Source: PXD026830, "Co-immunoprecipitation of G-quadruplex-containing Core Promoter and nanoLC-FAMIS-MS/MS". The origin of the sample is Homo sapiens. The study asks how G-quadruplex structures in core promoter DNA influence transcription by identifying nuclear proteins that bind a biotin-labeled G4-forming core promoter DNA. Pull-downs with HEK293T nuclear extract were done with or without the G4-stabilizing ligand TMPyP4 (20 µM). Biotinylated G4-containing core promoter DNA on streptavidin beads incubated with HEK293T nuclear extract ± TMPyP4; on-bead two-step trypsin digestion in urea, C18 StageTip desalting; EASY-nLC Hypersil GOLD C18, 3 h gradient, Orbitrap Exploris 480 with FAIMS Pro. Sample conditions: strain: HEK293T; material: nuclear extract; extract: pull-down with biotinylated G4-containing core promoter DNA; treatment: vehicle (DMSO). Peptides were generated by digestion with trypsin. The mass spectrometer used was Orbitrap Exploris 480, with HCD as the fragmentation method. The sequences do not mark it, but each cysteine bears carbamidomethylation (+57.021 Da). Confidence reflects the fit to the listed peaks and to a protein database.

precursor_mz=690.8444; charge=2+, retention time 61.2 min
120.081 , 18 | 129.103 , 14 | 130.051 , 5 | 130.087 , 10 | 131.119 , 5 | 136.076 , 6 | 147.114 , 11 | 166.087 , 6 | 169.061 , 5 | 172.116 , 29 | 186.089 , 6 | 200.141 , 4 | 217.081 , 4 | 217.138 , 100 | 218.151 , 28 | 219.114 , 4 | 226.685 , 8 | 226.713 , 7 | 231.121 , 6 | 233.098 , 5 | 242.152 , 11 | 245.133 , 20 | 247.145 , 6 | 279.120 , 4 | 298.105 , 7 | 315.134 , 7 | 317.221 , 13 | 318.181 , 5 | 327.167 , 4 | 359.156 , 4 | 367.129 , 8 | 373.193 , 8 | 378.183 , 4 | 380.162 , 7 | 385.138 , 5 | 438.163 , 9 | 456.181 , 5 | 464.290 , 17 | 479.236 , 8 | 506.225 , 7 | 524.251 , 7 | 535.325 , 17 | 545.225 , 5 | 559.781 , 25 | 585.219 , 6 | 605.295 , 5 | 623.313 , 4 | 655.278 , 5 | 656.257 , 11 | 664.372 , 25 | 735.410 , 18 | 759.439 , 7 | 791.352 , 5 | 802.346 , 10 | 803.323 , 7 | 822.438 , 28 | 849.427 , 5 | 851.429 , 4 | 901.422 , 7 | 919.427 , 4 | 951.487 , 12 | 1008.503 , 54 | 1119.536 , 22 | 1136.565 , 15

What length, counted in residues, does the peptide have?
13 residues long.

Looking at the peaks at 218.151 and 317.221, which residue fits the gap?
Measured gap 99.070 versus residue mass 99.068: a match to valine (V).

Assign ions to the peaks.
[(217.138, "a2"), (1008.503, "y10"), (218.151, "y2"), (822.438, "y8"), (559.781, "y11-18^2"), (664.372, "y6"), (1119.536, "y11-17"), (245.133, "b2"), (735.410, "y7"), (120.081, "Imm-F"), (535.325, "y5"), (464.290, "y4"), (1136.565, "y11"), (129.103, "y1-18"), (317.221, "y3"), (951.487, "y9"), (147.114, "y1"), (242.152, "int. LQ"), (130.087, "y1-17"), (373.193, "b3"), (315.134, "int. QGE"), (186.089, "int. QG"), (247.145, "int. FV"), (318.181, "int. AFV"), (359.156, "int. SAEA"), (219.114, "int. AF"), (200.141, "y2-18"), (217.081, "int. ES")]

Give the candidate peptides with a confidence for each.
MLQGESAEAFVAK
Match confidence: firm
Other candidates: nothing close

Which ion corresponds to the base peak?
The ion a2 gives the peak at m/z 217.138; it corresponds to the first 2 residues (ML), charge 1+, minus CO.

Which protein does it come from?
U3 small nucleolar RNA-associated protein 6 homolog (UTP6, Q9NYH9), residues 576 to 588.

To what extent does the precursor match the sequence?
Theory gives m/z 690.8450; the error is then -0.9 ppm.

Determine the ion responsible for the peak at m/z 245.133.
Peak m/z 245.133 -> b2: the first 2 residues (ML), charge 1+.